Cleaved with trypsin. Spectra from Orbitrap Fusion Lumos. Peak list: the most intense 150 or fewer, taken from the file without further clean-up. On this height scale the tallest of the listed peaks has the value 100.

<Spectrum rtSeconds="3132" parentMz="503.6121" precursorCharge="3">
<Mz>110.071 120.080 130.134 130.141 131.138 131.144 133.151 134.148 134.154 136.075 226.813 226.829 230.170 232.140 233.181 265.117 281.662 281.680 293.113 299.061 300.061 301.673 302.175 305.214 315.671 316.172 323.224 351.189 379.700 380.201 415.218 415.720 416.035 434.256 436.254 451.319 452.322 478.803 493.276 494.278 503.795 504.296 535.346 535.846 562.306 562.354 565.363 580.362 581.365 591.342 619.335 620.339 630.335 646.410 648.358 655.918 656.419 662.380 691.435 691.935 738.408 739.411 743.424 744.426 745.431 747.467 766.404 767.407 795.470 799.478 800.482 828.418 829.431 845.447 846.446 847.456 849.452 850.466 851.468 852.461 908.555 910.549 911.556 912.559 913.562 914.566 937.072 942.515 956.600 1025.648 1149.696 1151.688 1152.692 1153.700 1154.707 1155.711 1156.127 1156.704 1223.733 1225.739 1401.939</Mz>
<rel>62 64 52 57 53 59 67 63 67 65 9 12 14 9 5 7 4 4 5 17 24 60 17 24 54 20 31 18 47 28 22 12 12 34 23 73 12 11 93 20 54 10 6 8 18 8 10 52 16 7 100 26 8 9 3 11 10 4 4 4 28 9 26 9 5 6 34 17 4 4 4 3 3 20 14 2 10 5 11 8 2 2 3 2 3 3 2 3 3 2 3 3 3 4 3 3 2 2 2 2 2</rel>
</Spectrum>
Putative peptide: (tmtpro)-EQGFYEK(tmtpro) (near certain)
Mods: a TMTpro tag on the N-terminus and a TMTpro tag on K7; Elemental formula: C57[13C]14H107N11[15N]4O20; Calculated monoisotopic mass: 1507.8168 Da; Error: -1.5 ppm; Matched intensity: 52%; Cleavages seen: 5 of 6
Fragment ions: 120.080 is immonium F | 130.134 is tag reporter | 130.141 is tag reporter | 131.138 is tag reporter | 131.144 is tag reporter | 133.151 is tag reporter | 134.148 is tag reporter | 134.154 is tag reporter | 136.075 is immonium Y | 281.680 is y2-18^2 | 305.214 is whole tag | 434.256 is b1 | 451.319 is y1 | 452.322 is y1 iso1 | 562.354 is y2-18 | 580.362 is y2 | 581.365 is y2 iso1 | 591.342 is a3 | 619.335 is b3 | 620.339 is b3 iso1 | 738.408 is a4 | 739.411 is a4 iso1 | 743.424 is y3 | 744.426 is y3 iso1 | 745.431 is y3 iso2 | 766.404 is b4 | 767.407 is b4 iso1